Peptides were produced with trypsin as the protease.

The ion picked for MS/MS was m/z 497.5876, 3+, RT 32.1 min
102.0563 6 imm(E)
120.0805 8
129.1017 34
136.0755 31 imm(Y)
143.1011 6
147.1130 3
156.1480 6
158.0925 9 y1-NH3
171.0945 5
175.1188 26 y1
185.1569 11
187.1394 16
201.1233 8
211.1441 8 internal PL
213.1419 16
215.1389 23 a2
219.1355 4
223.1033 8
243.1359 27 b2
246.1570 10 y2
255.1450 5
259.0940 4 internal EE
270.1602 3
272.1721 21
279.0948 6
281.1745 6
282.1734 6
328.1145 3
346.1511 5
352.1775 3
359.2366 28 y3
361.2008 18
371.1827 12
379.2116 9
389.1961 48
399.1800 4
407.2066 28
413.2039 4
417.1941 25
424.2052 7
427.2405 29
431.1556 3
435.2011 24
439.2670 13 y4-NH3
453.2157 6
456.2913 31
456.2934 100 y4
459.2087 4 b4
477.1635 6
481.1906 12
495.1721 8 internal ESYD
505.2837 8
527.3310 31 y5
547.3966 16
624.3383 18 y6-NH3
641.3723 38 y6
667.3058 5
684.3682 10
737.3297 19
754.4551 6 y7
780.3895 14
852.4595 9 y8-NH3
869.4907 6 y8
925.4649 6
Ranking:
#1 LEESYDLNAPLAR, probability 0.99
Molecular formula: C65H103N17O23; Intensity explained: 43%; Bond coverage: 10 of 12; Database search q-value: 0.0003; Precursor neutral mass: 1489.741 Da; Order not shown by the fragments: L1-E2, E3-S4